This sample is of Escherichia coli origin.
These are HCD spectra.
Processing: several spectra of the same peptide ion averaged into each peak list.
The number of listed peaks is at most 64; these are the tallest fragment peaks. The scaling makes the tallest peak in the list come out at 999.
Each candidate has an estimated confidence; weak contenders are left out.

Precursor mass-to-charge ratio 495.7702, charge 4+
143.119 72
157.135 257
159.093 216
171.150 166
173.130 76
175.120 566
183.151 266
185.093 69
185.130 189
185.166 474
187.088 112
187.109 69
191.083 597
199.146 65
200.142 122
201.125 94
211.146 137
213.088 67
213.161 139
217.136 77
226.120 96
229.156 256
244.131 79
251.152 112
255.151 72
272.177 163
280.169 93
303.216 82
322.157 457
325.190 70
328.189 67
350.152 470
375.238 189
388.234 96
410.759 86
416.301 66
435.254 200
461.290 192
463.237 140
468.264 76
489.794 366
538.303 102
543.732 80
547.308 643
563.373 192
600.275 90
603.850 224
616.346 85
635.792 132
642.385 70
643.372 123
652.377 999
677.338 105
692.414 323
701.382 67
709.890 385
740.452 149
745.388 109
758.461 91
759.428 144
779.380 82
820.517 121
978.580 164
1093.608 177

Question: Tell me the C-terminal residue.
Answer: That is arginine (R).

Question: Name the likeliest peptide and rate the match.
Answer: YWLVDPLDGTKEFIKR - 0.99

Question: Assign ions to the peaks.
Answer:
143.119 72 ?
157.135 257 ?
159.093 216 imm W
171.150 166 ?
173.130 76 ?
175.120 566 y1
183.151 266 int(PL-CO)
185.093 69 int(DP-CO)
185.130 189 ?
185.166 474 int(LV-CO)
187.088 112 ?
187.109 69 ?
191.083 597 ?
199.146 65 ?
200.142 122 y3-NH3^2
201.125 94 ?
211.146 137 int(PL)
213.088 67 int(DP)
213.161 139 int(LV)
217.136 77 ?
226.120 96 ?
229.156 256 ?
244.131 79 ?
251.152 112 ?
255.151 72 ?
272.177 163 ?
280.169 93 ?
303.216 82 y2
322.157 457 a2
325.190 70 ?
328.189 67 int(LVD)
350.152 470 b2
375.238 189 ?
388.234 96 ?
410.759 86 y6^2
416.301 66 y3
435.254 200 y11^3
461.290 192 ?
463.237 140 b3
468.264 76 ?
489.794 366 y8^2
538.303 102 y9-H2O^2
543.732 80 ?
547.308 643 y9^2
563.373 192 y4
600.275 90 ?
603.850 224 y10^2
616.346 85 ?
635.792 132 ?
642.385 70 ?
643.372 123 y11-H2O^2
652.377 999 y11^2
677.338 105 b5
692.414 323 y5
701.382 67 y12-NH3^2
709.890 385 y12^2
740.452 149 ?
745.388 109 ?
758.461 91 ?
759.428 144 y13^2
779.380 82 ?
820.517 121 y6
978.580 164 y8
1093.608 177 y9

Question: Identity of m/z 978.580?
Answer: The peak at m/z 978.580 is y8: the last 8 residues (GTKEFIKR), charge 1+.

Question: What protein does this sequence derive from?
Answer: 3'(2'),5'-bisphosphate nucleotidase CysQ (cysQ, P22255), residues 79 to 94.

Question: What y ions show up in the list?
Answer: y1, y2, y3, y4, y5, y6, y8, y9, y10, y11, y12 and y13.